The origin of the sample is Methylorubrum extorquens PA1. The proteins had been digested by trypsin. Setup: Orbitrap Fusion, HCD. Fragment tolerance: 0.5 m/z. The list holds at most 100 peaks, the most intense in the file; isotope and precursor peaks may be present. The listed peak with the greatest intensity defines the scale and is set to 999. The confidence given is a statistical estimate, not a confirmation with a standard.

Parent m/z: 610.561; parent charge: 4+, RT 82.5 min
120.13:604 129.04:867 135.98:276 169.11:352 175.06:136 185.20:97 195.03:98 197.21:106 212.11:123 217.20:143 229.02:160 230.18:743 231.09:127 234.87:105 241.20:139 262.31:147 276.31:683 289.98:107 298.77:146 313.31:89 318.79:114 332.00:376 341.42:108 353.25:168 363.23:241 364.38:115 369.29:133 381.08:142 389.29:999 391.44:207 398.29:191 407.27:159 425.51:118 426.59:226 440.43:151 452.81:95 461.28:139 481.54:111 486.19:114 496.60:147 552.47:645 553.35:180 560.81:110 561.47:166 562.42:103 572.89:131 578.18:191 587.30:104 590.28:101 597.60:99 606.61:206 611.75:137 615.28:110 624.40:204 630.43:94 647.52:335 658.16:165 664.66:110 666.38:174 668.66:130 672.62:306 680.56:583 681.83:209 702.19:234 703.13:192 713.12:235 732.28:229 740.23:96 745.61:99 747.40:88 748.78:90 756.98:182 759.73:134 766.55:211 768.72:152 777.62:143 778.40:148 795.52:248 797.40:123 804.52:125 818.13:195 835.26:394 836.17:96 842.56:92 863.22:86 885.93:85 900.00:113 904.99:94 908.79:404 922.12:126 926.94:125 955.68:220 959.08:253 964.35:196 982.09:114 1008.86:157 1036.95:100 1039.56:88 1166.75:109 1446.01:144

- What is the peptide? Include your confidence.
  TKPVPTFDEMKEQIDQYLTR
Confidence: high, 99%

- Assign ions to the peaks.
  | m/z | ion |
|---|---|
| 120.13 | imm. F |
| 175.06 | y1 |
| 230.18 | b2 |
| 262.31 | b5²⁺ |
| 276.31 | y2 |
| 389.29 | y3 |
| 552.47 | y4 |
| 553.35 | y4 M+1 |
| 647.52 | y10²⁺ |
| 680.56 | y5 |
| 713.12 | y11²⁺ |
| 766.55 | b13²⁺ |
| 777.62 | y12²⁺ or y6-H2O |
| 795.52 | y6 |
| 835.26 | y13²⁺ |
| 908.79 | y14²⁺ or y7 |
| 959.08 | y15²⁺ |

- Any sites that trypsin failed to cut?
  1 (after K11).

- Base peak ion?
  Ion y3 is the peak at m/z 389.29: the last 3 residues (LTR), charge 1+.

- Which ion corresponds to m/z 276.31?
  For m/z 276.31, the assignment is y2: the last 2 residues (TR), charge 1+.

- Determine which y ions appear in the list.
  y1, y2, y3, y4, y5, y6, y10, y11, y13 and y15.